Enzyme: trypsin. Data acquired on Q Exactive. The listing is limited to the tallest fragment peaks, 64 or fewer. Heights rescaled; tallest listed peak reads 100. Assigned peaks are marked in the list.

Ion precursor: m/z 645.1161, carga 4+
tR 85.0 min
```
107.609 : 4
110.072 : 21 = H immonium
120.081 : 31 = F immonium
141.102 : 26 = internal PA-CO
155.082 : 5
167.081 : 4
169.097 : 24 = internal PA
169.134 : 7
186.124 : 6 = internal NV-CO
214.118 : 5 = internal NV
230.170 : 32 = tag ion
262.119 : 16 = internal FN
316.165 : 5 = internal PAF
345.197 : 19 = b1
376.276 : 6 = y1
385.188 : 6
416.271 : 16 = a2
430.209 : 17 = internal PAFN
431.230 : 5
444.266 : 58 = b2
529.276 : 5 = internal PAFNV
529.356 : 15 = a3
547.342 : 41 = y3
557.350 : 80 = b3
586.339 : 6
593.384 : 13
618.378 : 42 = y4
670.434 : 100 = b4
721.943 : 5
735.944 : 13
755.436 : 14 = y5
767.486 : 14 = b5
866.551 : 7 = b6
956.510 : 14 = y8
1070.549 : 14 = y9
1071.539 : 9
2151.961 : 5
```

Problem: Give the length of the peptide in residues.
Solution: 21 residues in total.

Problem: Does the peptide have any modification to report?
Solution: Yes. On the peptide: a TMT 6/10/11-plex tag on the N-terminus and a TMT 6/10/11-plex tag on K21.

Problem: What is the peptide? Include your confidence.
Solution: [+229.1629]-DVILPVPAFNVINGGSHAGNK[+229.1629] (prob. 0.99)